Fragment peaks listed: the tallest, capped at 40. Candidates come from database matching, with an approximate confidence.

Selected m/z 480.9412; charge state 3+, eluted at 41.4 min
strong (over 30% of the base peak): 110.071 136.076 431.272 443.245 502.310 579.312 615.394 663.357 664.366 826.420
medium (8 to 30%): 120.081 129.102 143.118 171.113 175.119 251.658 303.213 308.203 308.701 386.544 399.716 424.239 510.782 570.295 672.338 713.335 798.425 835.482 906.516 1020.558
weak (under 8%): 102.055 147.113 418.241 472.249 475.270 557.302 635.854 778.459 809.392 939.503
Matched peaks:
  175.119 y1 +R
  303.213 y2 +K
  431.272 y3 +Q
  502.310 y4 +A
  251.658 y4^2+
  615.394 y5 +L
  308.203 y5^2+
  778.459 y6 +Y
  835.482 y7 +G
  418.241 y7^2+
  906.516 y8 +A
  1020.558 y9 +N
  510.782 y9^2+
  579.312 y10^2+ +H
  386.544 y10^3+
  635.854 y11^2+ +L
  424.239 y11^3+
  664.366 y12^2+ +G
  443.245 y12^3+
  171.113 b2 +LG
  663.357 b7
  826.420 b8 +Y
  939.503 b9 +L
  809.392 b8-NH3
  143.118 a2
  798.425 a8
  110.071 imm. H
  136.076 imm. Y
Best candidate: LGLHNAGYLAQKR, confident, 99%
Mods: none
Monoisotopic mass: 1439.7997 Da
Error: +1.4 ppm
Bond coverage: 12 of 12
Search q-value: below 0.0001

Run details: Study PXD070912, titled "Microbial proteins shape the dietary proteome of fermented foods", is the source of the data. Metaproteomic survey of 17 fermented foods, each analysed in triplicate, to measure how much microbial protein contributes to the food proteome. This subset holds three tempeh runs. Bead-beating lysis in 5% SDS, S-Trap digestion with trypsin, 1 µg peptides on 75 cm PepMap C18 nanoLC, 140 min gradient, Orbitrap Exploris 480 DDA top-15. Sample conditions: material: tempeh; extract: SDS lysate, S-Trap tryptic peptides. The protease used was trypsin. These are HCD spectra acquired on Orbitrap Exploris 480.